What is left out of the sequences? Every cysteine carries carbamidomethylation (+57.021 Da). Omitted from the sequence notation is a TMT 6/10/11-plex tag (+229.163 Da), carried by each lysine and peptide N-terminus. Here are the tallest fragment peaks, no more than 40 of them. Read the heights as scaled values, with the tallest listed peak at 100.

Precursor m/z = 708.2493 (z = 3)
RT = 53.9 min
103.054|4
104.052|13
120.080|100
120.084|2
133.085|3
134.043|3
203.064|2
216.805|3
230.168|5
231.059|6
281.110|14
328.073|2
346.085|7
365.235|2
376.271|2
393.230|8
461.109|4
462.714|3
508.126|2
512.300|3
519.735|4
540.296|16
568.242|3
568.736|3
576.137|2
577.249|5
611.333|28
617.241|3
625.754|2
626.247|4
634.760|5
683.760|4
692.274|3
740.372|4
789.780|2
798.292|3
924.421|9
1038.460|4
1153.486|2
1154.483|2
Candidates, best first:
* YFAES[+79.9663]DNDDDDDMFD: 99%
Modified residues: phosphorylation on S5
Theoretical neutral mass: 2121.7237 Da
Mass error: +1.1 ppm
Share of listed intensity explained: 79%
Source protein: DNA topoisomerase 2 (top2b, Q1LUT2)
Species: Danio rerio
Precursor neutral mass: 2121.726 Da
Fragment matches:
134.043  y_1
281.110  y_2
393.230  b_1
540.296  b_2
611.333  b_3
740.372  b_4
924.421  b_6-H3PO4
1038.460  b_7-H3PO4
1153.486  b_8-H3PO4
365.235  a_1
512.300  a_2
203.064  internal-DD-CO
231.059  internal-DD
346.085  internal-DDD
461.109  internal-DDDD
104.052  Imm-M
120.080  Imm-F
230.168  whole tag
1154.483  b_8-H3PO4 isotope

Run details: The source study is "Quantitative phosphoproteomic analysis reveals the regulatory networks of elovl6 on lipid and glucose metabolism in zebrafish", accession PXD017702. Species sampled: Danio rerio. Recorded for this sample: material: liver; extract: IMAC phosphopeptide enrichment; tmt mix: wild type and elovl6 knockout livers. Digestion: trypsin. The instrument in this experiment was Q Exactive Plus; ions were fragmented by HCD.